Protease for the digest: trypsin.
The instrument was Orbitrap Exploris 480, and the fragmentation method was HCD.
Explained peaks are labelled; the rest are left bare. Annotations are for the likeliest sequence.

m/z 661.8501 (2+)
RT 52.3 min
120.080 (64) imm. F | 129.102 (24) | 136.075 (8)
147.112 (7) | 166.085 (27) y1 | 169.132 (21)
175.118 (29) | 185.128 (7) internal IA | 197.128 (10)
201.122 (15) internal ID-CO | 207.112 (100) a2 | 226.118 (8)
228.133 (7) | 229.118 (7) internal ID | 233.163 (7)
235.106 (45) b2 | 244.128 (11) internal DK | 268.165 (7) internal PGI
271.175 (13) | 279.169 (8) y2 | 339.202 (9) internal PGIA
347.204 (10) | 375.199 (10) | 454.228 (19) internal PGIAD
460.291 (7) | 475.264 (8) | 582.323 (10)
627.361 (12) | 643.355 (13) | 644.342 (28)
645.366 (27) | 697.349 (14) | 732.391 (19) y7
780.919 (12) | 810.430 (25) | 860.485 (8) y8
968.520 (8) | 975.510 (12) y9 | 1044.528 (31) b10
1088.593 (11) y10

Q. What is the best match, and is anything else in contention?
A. SFIDKPGIADLF, confident

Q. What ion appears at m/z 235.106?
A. m/z 235.106 is labelled b2, which refers to the first 2 residues (SF), charge 1+.

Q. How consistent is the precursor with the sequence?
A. Theoretical m/z 661.8532; mass error -4.7 ppm.